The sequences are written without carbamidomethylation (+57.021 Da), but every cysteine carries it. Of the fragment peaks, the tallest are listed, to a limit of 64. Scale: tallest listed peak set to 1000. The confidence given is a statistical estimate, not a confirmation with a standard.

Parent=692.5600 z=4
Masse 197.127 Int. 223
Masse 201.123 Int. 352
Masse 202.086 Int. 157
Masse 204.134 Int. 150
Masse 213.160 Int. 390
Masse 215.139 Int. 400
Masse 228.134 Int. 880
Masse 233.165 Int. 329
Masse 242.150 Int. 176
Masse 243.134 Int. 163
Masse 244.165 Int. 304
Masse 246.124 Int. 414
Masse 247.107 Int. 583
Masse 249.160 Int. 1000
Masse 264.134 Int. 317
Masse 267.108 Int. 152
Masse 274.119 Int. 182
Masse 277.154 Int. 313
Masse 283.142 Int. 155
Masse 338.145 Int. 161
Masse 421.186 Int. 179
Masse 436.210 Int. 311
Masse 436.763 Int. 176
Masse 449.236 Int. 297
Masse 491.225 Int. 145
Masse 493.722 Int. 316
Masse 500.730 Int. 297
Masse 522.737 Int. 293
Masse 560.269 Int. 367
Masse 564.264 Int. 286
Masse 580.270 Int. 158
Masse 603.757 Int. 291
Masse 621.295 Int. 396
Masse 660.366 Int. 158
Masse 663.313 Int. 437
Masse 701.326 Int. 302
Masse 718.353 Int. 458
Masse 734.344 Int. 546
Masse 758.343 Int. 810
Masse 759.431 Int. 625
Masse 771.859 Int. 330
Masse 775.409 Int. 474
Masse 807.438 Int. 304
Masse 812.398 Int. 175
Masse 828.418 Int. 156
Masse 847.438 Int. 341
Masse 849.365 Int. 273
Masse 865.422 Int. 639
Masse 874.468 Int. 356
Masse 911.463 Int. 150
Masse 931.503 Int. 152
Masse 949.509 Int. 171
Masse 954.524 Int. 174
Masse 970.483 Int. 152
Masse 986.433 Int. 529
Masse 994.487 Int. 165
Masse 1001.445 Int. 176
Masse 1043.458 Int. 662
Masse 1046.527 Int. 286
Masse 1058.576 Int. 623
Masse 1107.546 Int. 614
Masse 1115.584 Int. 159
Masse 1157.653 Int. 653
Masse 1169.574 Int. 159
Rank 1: QYFIEAHEIQWDYGPMGHDGSTGK selected as M+1 - 55%; or QYFIEAHEIQ[Deamidated]WDYGPMGHDGSTGK - 30%
Taxon: Homo sapiens
Precursor neutral mass: 2766.211 Da (M+1 peak)
Interpreted peaks (best match):
y2 204.134
a2 264.134
b2-H2O 274.119
int EAH 338.145
b3-H2O 421.186
b7-H2O++ 436.210
y5 449.236
y10++ 493.722
b8-H2O++ 500.730
y6 564.264
b5-H2O 663.313
y7 701.326
b6-H2O 734.344
y8 758.343
b12-H2O++ 771.859
y10 986.433
b8-NH3 1001.445
y11 1043.458

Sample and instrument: Species of origin: Homo sapiens. Conditions of this sample: material: colon mucosa biopsy (sigmoid); clinical group: ulcerative colitis (non-inflamed tissue); method: nanoLC C18, Q Exactive Plus, positive DDA, label-free. Digest: trypsin. Which fragmentation method? HCD.